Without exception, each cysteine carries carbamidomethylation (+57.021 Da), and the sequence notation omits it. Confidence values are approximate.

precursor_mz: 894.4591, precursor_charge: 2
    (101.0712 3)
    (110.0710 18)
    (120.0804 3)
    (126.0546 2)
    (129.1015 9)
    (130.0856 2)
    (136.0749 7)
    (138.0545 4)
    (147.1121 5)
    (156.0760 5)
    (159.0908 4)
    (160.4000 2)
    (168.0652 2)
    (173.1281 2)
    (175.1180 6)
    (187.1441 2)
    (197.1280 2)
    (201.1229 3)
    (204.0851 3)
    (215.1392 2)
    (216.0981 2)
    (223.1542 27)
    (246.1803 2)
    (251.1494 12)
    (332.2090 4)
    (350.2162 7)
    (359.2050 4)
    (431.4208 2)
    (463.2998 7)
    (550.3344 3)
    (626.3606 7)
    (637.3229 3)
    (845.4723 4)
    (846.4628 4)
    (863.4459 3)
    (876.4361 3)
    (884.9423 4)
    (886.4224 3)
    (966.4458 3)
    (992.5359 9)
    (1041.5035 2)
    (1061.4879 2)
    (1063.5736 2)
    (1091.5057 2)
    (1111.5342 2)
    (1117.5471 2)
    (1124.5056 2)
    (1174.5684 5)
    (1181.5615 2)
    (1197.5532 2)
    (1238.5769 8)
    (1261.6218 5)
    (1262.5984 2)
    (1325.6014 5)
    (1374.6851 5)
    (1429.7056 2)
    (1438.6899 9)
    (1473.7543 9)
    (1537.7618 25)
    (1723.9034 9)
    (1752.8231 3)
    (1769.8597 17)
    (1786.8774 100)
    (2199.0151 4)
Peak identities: y1 = 175.1180; y3 = 359.2050; y6 = 626.3606; y11 = 1181.5615; y12 = 1238.5769; y13 = 1325.6014; y14 = 1438.6899; y15 = 1537.7618; b2 = 251.1494; b3 = 350.2162; b4 = 463.2998; b5 = 550.3344; b14 = 1429.7056; y14-CH4SO = 1374.6851; y15-CH4SO = 1473.7543; b3-H2O = 332.2090; a2 = 223.1542; imm. H = 110.0710; imm. Y = 136.0749
Ranked matches:
- HIVLSGGSTM[Oxidation]YPGLPSR 99%
Monoisotopic mass: 1786.9036 Da | Backbone bonds with an ion: 8 of 16 | Protein: Actin-related protein 2 (ACTR2, P61160) | Position in protein: 300-316

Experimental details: Species of origin: Homo sapiens. S-trap trypsin digestion overnight; nanoLC-MS/MS on UltiMate 3000 with C18 column, 60 min gradient; Q Exactive Plus data-dependent acquisition, top 10 HCD, Orbitrap MS1 70000 and MS2 17500 resolution. Peptides were produced with trypsin as the protease. The software merged each recognised isotope cluster into one peak at charge 1.